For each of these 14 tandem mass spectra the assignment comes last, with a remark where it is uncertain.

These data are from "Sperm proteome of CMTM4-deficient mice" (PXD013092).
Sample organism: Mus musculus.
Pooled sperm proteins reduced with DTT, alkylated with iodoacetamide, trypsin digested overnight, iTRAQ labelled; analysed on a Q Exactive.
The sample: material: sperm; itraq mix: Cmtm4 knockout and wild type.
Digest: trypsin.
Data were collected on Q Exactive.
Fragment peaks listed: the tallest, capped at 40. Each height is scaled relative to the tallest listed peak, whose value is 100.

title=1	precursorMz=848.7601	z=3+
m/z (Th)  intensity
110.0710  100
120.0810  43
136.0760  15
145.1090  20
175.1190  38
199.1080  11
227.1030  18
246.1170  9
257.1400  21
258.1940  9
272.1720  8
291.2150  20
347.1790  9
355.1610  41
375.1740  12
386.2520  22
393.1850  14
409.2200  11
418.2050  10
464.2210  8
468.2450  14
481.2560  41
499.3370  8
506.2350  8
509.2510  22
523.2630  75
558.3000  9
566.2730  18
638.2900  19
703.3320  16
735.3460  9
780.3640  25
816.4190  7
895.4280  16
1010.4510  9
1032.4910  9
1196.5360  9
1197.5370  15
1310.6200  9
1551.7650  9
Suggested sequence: not identified

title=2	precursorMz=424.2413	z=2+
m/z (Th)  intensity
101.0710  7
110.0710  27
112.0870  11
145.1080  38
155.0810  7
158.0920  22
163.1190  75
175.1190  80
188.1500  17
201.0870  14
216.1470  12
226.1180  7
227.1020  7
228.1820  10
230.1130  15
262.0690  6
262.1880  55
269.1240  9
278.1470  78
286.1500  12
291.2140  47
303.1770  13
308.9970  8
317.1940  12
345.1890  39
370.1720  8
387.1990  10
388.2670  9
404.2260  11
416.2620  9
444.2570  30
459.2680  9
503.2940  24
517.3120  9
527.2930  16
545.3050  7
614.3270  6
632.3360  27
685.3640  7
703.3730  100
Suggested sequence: no peptide assigned

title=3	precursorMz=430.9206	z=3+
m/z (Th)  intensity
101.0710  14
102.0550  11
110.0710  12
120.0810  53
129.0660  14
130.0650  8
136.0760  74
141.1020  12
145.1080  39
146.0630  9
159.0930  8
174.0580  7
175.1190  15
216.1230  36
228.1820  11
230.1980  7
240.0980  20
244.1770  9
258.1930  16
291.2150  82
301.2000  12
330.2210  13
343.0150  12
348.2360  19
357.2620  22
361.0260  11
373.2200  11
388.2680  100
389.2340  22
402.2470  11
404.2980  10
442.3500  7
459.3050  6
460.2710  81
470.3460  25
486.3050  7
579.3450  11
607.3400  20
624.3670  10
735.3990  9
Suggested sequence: [iTRAQ4plex]-LMAFQPAPK[iTRAQ4plex]
Assignment confidence: 0.98
Backbone bonds with an ion: 8 of 8 | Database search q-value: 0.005 | Protein's organism: Mus musculus
Fragment annotation: Q immonium (101.0710); F immonium (120.0810); cleaved tag (145.1080); a1 (230.1980); b1 (258.1930); y1 (291.2150); y2 (388.2680); b2 (389.2340); y3 (459.3050); b3 (460.2710); a4 (579.3450); b4 (607.3400); b5 (735.3990)

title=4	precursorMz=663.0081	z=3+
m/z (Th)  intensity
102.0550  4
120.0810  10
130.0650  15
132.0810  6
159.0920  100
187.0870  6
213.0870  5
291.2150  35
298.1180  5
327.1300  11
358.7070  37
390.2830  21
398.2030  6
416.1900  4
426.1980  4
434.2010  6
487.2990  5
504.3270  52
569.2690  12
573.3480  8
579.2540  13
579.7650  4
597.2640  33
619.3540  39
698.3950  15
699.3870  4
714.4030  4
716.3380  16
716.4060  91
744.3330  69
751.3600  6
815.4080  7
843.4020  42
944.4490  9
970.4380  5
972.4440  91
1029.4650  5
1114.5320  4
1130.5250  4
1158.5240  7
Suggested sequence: no reliable match

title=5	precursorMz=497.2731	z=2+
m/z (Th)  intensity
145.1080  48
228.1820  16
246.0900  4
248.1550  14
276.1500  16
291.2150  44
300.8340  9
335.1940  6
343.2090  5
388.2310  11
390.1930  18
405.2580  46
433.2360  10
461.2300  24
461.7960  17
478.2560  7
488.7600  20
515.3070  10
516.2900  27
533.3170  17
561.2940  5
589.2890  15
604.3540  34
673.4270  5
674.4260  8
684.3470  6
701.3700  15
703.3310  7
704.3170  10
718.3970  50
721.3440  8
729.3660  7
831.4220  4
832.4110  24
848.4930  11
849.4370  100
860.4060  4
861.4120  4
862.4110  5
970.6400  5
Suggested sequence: not identified

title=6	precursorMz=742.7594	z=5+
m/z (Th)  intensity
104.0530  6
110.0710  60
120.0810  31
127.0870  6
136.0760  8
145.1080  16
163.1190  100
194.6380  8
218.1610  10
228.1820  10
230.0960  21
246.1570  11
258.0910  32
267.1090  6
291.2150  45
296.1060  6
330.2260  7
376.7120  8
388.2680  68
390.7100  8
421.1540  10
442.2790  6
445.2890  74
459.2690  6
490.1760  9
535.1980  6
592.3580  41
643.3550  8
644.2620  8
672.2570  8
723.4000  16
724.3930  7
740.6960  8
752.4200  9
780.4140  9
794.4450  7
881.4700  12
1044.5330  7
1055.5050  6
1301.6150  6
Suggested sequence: unassigned

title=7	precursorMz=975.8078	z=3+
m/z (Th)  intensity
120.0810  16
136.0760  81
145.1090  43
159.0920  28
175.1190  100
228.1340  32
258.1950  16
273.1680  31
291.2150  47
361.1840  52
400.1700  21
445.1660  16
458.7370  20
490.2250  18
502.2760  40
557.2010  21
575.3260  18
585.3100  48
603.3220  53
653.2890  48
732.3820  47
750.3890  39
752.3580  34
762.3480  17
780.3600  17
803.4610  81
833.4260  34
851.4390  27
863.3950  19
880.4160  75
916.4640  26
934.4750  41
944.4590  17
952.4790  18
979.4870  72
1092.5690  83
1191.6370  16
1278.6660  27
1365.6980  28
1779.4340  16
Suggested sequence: unidentified

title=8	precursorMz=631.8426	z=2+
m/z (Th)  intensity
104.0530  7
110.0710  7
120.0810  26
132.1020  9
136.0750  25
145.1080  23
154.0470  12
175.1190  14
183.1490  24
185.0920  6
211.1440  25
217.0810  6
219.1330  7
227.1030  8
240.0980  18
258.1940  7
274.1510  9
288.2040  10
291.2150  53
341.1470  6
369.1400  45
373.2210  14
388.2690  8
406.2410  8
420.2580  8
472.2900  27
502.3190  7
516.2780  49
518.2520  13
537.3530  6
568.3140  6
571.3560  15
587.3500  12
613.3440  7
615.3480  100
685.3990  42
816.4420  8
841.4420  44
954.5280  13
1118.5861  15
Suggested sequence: not identified

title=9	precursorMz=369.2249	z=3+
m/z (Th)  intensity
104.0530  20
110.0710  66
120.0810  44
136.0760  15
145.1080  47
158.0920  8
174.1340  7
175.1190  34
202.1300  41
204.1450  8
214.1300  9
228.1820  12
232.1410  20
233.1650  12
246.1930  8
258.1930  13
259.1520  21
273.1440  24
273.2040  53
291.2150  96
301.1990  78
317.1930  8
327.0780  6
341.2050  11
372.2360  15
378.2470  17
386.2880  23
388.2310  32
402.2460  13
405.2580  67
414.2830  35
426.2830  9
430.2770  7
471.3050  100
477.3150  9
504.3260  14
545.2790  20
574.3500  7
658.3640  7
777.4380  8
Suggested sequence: [iTRAQ4plex]-GVLGMVNK[iTRAQ4plex]
Assignment confidence: 0.98
Backbone bonds with an ion: 7 of 7 | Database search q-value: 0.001 | Protein's organism: Mus musculus
Fragment annotation: M immonium (104.0530); cleaved tag (145.1080); a1 (174.1340); b1 (202.1300); a2 (273.2040); y1 (291.2150); b2 (301.1990); a3 (386.2880); y2-NH3 (388.2310); y2 (405.2580); b3 (414.2830); b4 (471.3050); y3 (504.3260)

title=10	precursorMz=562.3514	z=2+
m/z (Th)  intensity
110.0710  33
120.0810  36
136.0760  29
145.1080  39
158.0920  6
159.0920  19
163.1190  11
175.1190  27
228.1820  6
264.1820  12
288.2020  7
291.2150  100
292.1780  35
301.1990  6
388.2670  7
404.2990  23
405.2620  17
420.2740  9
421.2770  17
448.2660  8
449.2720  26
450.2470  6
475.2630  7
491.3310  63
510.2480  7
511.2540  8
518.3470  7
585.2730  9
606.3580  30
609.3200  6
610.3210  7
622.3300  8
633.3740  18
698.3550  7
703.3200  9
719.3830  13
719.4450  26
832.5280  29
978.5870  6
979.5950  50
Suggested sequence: [iTRAQ4plex]-FLLDSIK[iTRAQ4plex]
Assignment confidence: 0.95
Backbone bonds with an ion: 6 of 6 | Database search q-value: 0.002
Fragment annotation: F immonium (120.0810); cleaved tag (145.1080); a1 (264.1820); y1 (291.2150); b1 (292.1780); y2 (404.2990); b2 (405.2620); y3 (491.3310); b3 (518.3470); y4 (606.3580); b4 (633.3740); y5 (719.4450); y6 (832.5280)

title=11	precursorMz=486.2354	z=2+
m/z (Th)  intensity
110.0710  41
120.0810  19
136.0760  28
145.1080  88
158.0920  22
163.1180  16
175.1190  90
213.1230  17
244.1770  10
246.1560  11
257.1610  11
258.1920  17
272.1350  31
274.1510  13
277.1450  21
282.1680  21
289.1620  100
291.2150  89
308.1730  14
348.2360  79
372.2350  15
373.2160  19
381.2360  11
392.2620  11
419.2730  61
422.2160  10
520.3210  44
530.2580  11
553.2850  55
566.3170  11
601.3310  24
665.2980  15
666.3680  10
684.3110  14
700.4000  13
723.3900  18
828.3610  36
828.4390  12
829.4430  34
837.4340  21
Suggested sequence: no confident match

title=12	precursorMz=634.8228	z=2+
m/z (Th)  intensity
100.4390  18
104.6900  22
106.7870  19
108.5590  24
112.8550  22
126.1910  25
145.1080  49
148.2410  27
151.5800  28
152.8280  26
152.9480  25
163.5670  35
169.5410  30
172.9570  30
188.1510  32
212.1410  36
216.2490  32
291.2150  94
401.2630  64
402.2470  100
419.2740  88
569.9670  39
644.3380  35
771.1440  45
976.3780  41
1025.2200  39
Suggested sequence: not identified

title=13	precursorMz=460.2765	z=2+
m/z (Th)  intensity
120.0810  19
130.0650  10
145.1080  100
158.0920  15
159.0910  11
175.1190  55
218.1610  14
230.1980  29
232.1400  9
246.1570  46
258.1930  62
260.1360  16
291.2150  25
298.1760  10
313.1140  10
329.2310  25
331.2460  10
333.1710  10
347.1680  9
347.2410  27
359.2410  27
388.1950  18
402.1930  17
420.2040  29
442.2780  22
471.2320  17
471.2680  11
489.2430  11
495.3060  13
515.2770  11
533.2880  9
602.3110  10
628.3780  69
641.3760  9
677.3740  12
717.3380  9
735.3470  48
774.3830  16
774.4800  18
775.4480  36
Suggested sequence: no peptide assigned

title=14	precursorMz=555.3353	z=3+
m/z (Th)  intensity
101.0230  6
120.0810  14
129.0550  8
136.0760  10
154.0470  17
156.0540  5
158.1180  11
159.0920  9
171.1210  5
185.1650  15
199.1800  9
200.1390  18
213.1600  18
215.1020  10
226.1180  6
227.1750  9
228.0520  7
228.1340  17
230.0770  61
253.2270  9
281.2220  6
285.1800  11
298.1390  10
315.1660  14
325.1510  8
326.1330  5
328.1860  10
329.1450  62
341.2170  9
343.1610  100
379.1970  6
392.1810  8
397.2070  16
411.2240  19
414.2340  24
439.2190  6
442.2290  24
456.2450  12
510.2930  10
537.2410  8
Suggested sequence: unidentified